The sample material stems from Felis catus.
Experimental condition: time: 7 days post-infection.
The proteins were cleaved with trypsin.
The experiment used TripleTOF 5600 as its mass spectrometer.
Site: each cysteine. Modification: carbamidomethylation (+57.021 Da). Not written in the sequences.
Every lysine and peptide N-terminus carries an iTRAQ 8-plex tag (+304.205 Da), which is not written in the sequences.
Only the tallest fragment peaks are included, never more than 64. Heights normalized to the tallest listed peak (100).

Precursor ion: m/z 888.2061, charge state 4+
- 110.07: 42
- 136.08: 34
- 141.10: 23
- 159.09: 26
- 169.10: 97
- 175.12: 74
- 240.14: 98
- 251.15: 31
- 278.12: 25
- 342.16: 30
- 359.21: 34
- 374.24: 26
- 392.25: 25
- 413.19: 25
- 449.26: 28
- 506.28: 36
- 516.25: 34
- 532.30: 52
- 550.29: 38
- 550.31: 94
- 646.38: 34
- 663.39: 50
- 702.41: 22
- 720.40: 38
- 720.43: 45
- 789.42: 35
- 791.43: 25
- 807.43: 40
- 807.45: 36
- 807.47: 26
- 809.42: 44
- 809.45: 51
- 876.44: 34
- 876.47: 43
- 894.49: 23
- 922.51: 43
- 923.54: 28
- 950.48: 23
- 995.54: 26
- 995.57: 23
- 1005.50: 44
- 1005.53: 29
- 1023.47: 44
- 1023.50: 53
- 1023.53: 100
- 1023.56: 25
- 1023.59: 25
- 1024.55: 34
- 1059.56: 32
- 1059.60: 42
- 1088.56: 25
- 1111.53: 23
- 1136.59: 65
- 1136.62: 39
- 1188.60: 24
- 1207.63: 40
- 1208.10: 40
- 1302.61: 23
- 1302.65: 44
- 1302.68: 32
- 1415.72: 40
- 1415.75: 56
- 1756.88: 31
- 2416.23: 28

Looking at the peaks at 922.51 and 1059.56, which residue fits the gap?
The gap is 137.05, which matches histidine (H), residue mass 137.06.

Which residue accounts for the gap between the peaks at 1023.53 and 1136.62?
Measured gap 113.09 versus residue mass 113.08: a match to leucine or isoleucine (L/I).

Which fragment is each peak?
y1 at 175.12, y5 at 646.38, y6 at 809.45, y7 at 922.51, y8 at 1059.56, y9 at 1188.60, y10 at 1302.65, y11 at 1415.75, y14 at 1756.88, y25^2 at 1415.72, b1 at 392.25, b3 at 550.31, b4 at 663.39, b5 at 720.43, b6 at 807.45, b7 at 894.49, b8 at 1023.53, b9 at 1136.62, b3-H2O at 532.30, b5-H2O at 702.41, b7-H2O at 876.47, b8-H2O at 1005.50, a8 at 995.54, int PA-CO at 141.10, int PA at 169.10, int PAA at 240.14, int HL at 251.15, int YN at 278.12, int GFH at 342.16, int AGFH at 413.19, H immonium at 110.07, Y immonium at 136.08

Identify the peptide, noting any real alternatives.
SGTIGSSELPAAFEAAGFHLNEHLYNMIIR, 0.99

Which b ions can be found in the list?
b1, b3, b4, b5, b6, b7, b8 and b9.